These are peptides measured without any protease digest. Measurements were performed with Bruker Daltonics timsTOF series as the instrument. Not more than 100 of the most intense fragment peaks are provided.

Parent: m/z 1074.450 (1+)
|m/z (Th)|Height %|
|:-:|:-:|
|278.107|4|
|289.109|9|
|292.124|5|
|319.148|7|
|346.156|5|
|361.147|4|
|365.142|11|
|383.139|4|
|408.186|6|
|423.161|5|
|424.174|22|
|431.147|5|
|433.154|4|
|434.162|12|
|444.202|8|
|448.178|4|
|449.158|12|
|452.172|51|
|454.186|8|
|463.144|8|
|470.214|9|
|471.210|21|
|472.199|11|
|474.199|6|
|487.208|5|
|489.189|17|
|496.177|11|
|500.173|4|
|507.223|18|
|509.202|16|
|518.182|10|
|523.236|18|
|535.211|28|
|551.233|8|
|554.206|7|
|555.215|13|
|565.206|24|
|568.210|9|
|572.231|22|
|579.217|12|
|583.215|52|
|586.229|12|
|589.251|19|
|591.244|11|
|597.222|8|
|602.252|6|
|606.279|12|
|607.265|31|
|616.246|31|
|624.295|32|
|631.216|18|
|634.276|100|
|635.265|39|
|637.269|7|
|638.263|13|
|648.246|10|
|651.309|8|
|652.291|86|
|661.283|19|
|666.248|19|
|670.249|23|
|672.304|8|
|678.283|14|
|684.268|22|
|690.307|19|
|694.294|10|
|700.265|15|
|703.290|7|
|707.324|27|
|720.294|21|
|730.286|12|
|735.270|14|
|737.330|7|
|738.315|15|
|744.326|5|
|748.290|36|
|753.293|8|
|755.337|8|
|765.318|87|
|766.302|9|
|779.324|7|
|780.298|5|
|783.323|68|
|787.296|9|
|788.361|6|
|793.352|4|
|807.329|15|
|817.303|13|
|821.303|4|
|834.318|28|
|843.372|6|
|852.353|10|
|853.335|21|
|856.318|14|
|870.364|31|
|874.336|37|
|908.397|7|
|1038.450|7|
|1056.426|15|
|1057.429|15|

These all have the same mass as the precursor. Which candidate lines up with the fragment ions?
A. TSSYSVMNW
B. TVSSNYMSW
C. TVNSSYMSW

Option: B; peptide: TVSSNYMSW.

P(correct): 99%
Labelled peaks: 289.109 int(SSN) | 292.124 y2 | 365.142 int(SNY) | 423.161 y3 | 452.172 int(SSNY) | 471.210 b5-H2O | 472.199 b5-NH3 | 496.177 int(SNYM) | 568.210 y4-H2O | 586.229 y4 | 624.295 a6 | 634.276 b6-H2O | 635.265 b6-NH3 | 652.291 b6 | 700.265 y5 | 755.337 a7 | 765.318 b7-H2O | 766.302 b7-NH3 | 783.323 b7 | 787.296 y6 | 852.353 b8-H2O | 853.335 b8-NH3 | 856.318 y7-H2O | 870.364 b8 | 874.336 y7 | 1056.426 parent-H2O | 1057.429 parent-NH3